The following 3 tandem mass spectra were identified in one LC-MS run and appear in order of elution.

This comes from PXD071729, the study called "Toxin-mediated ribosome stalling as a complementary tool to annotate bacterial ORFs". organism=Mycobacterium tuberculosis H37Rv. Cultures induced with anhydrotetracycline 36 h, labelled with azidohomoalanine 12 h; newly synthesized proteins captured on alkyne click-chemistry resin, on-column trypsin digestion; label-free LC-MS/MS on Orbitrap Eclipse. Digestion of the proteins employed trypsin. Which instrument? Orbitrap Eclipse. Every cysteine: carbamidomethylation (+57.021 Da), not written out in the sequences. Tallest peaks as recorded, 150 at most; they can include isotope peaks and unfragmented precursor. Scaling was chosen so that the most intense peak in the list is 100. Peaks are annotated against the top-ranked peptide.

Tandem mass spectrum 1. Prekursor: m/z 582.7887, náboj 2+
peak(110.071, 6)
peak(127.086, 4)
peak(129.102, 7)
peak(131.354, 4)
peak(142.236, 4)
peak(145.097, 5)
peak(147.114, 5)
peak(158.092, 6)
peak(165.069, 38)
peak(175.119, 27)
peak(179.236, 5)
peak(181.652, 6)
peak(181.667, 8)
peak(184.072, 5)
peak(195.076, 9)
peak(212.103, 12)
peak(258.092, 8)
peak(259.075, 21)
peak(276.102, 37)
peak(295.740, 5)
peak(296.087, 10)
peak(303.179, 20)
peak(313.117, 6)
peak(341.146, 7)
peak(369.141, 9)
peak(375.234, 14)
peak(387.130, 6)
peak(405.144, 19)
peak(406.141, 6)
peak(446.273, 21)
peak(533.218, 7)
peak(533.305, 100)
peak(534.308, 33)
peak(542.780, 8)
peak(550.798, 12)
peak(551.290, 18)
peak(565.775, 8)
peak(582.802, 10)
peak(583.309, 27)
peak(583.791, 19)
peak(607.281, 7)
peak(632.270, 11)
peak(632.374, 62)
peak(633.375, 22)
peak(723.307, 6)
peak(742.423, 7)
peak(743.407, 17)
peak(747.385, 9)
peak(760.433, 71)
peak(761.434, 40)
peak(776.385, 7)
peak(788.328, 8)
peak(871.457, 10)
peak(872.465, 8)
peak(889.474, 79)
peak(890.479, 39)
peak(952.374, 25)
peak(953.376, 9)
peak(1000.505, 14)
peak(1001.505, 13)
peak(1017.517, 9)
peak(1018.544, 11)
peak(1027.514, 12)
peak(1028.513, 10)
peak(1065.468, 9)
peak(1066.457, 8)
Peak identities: 175.119 y1, 375.234 y3, 446.273 y4, 533.305 y5, 632.374 y6, 760.433 y7, 889.474 y8, 276.102 b2, 405.144 b3, 632.270 b5, 158.092 y1-NH3, 742.423 y7-H2O, 743.407 y7-NH3, 871.457 y8-H2O, 1000.505 y9-NH3, 212.103 b2-CH4SO, 258.092 b2-H2O, 259.075 b2-NH3, 341.146 b3-CH4SO, 387.130 b3-H2O, 534.308 y5 13C, 633.375 y6 13C, 761.434 y7 13C, 872.465 y8-H2O 13C, 890.479 y8 13C, 1001.505 y9-NH3 13C
Sequences that fit:
1. M[+15.9949]QEQVSASLR | confident
Calculated monoisotopic mass: 1163.5605 Da

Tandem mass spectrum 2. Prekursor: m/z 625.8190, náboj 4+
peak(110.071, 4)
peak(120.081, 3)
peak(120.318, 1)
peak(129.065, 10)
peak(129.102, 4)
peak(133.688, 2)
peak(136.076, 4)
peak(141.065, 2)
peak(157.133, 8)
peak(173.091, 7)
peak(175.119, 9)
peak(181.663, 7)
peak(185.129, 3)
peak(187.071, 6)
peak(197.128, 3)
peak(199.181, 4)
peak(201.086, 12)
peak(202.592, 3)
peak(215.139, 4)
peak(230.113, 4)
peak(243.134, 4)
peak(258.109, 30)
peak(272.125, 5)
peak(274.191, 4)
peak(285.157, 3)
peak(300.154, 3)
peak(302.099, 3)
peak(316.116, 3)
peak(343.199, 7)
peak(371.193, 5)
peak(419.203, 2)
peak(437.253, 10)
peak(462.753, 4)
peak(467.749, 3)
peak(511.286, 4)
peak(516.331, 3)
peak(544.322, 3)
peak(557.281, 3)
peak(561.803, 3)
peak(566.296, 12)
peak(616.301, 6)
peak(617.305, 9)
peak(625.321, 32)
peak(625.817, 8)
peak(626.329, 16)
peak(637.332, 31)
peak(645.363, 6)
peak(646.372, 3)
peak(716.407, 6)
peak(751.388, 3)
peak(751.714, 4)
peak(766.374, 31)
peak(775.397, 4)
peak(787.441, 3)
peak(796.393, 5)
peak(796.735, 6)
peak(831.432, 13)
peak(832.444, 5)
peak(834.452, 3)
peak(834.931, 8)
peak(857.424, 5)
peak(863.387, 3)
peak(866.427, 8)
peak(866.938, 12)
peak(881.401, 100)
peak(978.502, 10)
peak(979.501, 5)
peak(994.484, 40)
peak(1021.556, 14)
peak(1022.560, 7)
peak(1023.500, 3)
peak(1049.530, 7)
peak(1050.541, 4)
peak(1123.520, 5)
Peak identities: 175.119 y1, 787.441 y7, 462.753 y8++, 1021.556 y9, 511.286 y9++, 561.803 y10++, 866.427 y15++, 796.393 y21+++, 185.129 b2, 857.424 b15++, 751.388 b7-H2O, 157.133 a2, 625.817 precursor++++, 110.071 imm. H, 136.076 imm. Y, 1022.560 y9 13C
Sequences that fit:
1. LAGVQYHPEVM[+15.9949]HTPHGQQVLSR | fairly confident
Calculated monoisotopic mass: 2499.2441 Da
Probable second peptide in the scan: AGEIDEAEYVR (2+, m/z 626.30): 129.065 b2, 258.109 b3, 371.193 b4, 437.253 y3, 566.296 y4, 637.332 y5, 766.374 y6, 881.401 y7, 994.484 y8, 1123.520 y9

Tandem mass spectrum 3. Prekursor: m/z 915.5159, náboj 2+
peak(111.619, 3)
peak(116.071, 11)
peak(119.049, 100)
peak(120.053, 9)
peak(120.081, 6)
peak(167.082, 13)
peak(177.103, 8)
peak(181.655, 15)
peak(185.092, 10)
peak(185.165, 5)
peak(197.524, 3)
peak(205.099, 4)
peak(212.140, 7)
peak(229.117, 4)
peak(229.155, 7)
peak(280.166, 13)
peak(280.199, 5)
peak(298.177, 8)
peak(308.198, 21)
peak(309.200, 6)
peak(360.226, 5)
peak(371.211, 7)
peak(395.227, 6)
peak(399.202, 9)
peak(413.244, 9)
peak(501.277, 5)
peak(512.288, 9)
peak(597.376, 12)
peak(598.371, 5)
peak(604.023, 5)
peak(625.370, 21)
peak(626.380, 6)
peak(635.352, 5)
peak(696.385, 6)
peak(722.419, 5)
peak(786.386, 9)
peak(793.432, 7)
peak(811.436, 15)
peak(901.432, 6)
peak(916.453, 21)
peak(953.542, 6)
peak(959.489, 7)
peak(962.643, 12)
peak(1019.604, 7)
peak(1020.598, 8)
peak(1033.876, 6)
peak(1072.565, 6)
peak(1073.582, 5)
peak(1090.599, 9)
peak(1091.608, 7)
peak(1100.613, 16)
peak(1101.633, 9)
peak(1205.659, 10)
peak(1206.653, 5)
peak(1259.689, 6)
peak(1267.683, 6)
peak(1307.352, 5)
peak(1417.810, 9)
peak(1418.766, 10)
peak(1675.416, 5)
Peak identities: 116.071 y1, 229.155 y2, 413.244 y4, 811.436 y8, 1205.659 y12, 205.099 b2, 512.288 b5, 625.370 b6, 722.419 b7, 1019.604 b10, 1417.810 b14, 298.177 y3-H2O, 395.227 y4-H2O, 696.385 y7-H2O, 793.432 y8-H2O, 1090.599 y11-H2O, 177.103 a2, 597.376 a6, 308.198 int LPP, 399.202 int PPGF, 120.081 imm. F, 309.200 int LPP 13C, 1020.598 b10 13C, 1091.608 y11-H2O 13C, 1206.653 y12 13C
Sequences that fit:
1. GFLPPLPPISPPGFPSLP | fairly confident
Calculated monoisotopic mass: 1829.0127 Da